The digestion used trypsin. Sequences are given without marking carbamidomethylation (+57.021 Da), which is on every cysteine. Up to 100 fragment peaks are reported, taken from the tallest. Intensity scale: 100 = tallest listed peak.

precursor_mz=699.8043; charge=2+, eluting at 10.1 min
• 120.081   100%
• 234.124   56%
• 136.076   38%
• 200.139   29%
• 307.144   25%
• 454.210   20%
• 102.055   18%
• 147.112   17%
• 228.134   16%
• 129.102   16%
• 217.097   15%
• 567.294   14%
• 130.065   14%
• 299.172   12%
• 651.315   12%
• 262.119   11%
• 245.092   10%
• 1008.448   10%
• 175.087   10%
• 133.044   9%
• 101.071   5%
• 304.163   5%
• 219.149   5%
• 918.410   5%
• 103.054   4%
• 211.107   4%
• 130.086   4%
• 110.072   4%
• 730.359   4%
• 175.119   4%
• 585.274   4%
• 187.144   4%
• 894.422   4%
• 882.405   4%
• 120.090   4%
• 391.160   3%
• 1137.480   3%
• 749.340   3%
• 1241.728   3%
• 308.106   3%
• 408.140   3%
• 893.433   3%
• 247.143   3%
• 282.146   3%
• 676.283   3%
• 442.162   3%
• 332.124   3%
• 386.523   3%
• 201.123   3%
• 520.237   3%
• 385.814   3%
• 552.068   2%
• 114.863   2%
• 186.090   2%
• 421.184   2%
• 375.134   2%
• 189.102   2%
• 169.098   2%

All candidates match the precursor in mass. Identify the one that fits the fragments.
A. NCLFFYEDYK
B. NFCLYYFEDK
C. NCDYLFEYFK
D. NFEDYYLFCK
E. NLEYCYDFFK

D.

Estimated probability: 0.99
Peak identities: y1 = 147.112; y2 = 307.144; y3 = 454.210; y4 = 567.294; y5 = 730.359; y6 = 893.433; y7 = 1008.448; y8 = 1137.480; b2 = 262.119; b3 = 391.160; y1-H2O = 129.102; y1-NH3 = 130.086; b2-NH3 = 245.092; a2 = 234.124; int. FC = 308.106; int. EDY = 408.140; int. DYY = 442.162; imm. E = 102.055; imm. F = 120.081; imm. C(cam) = 133.044; imm. Y = 136.076